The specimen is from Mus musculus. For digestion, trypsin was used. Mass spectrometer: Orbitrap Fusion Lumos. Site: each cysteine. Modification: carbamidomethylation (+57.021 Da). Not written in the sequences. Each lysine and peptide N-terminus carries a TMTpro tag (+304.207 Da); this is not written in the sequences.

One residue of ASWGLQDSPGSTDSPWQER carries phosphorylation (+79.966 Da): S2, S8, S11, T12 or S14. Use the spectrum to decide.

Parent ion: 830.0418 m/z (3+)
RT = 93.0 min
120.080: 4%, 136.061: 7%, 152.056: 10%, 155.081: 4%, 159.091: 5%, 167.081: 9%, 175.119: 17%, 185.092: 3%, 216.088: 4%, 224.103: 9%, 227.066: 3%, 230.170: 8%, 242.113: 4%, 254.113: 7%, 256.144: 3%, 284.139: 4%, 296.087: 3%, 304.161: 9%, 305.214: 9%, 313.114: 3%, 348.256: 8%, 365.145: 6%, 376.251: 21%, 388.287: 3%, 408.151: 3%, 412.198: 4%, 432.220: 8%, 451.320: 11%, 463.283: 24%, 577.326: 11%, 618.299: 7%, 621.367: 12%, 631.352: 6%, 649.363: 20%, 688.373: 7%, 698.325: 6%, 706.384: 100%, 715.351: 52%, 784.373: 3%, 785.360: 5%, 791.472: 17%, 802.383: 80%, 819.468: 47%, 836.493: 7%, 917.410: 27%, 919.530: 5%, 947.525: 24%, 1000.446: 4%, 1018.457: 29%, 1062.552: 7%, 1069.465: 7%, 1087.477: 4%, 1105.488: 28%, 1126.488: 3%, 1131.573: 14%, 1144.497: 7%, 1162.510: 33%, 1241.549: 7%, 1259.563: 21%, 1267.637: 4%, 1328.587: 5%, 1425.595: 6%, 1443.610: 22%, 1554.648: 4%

y9 at 1105.488, y10 at 1162.510 and y11 at 1259.563 can be explained by S8 but not by S11. The fragment evidence, y8 at 1018.457, y9 at 1105.488 and y10 at 1162.510, agrees with S8 but not with T12. S8, not S2, is consistent with b4 at 706.384, b5 at 819.468 and b6 at 947.525. The position is S8, as in ASWGLQDS[Phospho]PGSTDSPWQER.

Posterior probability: 0.99
Explained peaks: {"155.081": "internal-PG", "159.091": "imm(W)", "167.081": "internal-SP-H2O", "175.119": "y1", "185.092": "internal-SP", "224.103": "internal-PGS-H2O", "242.113": "internal-PGS", "256.144": "internal-PW-CO", "284.139": "internal-PW", "304.161": "y2", "305.214": "intact tag", "348.256": "a1", "376.251": "b1", "412.198": "internal-PWQ", "432.220": "y3", "463.283": "b2", "618.299": "y4", "621.367": "a3", "631.352": "b3-H2O", "649.363": "b3", "688.373": "b4-H2O", "698.325": "y5-NH3", "706.384": "b4", "715.351": "y5", "784.373": "y6-H2O", "785.360": "y6-NH3", "791.472": "a5", "802.383": "y6", "819.468": "b5", "917.410": "y7", "919.530": "a6", "947.525": "b6", "1000.446": "y8-H2O", "1018.457": "y8", "1062.552": "b7", "1087.477": "y9-H2O", "1105.488": "y9", "1131.573": "b8-H3PO4", "1144.497": "y10-H2O", "1162.510": "y10", "1241.549": "y11-H2O", "1259.563": "y11", "1328.587": "y12-H3PO4", "1443.610": "y13-H3PO4"}